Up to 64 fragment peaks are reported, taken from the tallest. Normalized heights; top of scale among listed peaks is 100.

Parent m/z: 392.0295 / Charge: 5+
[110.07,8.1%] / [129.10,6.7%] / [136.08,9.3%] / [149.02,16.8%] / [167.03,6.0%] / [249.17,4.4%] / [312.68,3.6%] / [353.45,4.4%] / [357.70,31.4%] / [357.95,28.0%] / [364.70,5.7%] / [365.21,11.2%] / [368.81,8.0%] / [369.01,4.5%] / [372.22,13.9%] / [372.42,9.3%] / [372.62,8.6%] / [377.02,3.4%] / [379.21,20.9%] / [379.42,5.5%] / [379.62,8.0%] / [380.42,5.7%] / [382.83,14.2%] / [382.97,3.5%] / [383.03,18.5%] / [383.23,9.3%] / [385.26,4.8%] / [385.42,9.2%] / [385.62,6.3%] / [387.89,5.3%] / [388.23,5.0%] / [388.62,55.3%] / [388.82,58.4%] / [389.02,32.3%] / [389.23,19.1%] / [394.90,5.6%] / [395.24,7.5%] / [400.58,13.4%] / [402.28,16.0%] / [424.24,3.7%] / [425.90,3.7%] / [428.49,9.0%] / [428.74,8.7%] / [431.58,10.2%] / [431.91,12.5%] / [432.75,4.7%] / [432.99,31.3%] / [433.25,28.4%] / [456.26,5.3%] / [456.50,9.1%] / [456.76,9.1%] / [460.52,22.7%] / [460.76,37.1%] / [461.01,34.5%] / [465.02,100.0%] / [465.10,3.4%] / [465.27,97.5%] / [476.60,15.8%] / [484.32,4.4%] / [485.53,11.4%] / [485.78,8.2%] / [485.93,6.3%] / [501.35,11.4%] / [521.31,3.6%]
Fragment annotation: 402.28 is y3+; 501.35 is y4+; 400.58 is y9+++; 249.17 is b4++; 379.21 is b6++; 521.31 is b8++; 431.58 is b10+++; 485.93 is b11+++; 385.26 is y3-NH3+; 484.32 is y4-NH3+; 388.62 is parent-NH3^5; 110.07 is immonium H; 136.08 is immonium Y; 388.82 is parent-NH3^5 isotope; 389.02 is parent-NH3^5 2nd isotope; 389.23 is parent-NH3^5 3rd isotope; 431.91 is b10+++ isotope
Candidates:
  ARLRMEKRHNYVRKV (good, 90%)
Elemental formula: C84H146N32O20S
Calculated monoisotopic mass: 1955.1112 Da
Organism: Homo sapiens
Measured neutral mass: 1955.111 Da
Order taken from the database: A1-R4, M5-E6, K7-R8, H9-N10, R13-V15

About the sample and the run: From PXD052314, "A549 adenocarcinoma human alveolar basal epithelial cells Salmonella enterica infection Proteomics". Species listed for the study: Escherichia coli and Homo sapiens. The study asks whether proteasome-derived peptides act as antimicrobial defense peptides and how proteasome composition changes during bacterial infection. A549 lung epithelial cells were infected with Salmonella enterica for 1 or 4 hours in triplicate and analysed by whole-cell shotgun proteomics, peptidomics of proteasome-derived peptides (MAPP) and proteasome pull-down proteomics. The sample: strain: A549; material: cells. Undigested sample; no protease applied. Instrument: Orbitrap Exploris 480, HCD.